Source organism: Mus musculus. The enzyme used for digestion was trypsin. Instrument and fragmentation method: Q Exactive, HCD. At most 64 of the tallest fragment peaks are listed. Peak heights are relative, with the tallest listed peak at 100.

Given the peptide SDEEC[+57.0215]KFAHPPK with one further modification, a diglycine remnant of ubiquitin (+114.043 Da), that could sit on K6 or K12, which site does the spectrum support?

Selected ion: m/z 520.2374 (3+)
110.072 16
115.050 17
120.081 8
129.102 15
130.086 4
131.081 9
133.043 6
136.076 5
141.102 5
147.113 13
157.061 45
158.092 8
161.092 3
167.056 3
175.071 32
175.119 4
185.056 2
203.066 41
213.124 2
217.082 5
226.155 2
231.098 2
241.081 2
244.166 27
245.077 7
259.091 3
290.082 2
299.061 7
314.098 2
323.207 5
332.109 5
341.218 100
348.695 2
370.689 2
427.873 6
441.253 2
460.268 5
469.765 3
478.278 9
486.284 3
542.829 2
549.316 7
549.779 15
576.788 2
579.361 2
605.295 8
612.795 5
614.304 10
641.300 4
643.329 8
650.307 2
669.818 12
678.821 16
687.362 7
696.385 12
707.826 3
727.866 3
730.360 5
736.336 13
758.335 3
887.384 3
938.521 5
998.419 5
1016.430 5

It sits on K6: SDEEC[+57.0215]K[+114.0429]FAHPPK. K6, not K12, is consistent with y_1 at 147.113, y_2 at 244.166 and y_3 at 341.218.

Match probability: 99%
Matched peaks:
147.113: y_1
244.166: y_2
341.218: y_3
478.278: y_4
549.316: y_5
696.385: y_6
348.695: y_6(2+)
938.521: y_7
469.765: y_7(2+)
549.779: y_8(2+)
614.304: y_9(2+)
678.821: y_10(2+)
736.336: y_11(2+)
203.066: b_2
332.109: b_3
129.102: y_1-H2O
130.086: y_1-NH3
226.155: y_2-H2O
323.207: y_3-H2O
460.268: y_4-H2O
605.295: y_9-H2O(2+)
669.818: y_10-H2O(2+)
185.056: b_2-H2O
314.098: b_3-H2O
175.071: a_2
217.082: internal DE-CO
231.098: internal EE-CO
241.081: internal EE-H2O
245.077: internal DE
259.091: internal EE
290.082: internal EC[+57.0215]
110.072: imm(H)
120.081: imm(F)
133.043: imm(C(cam))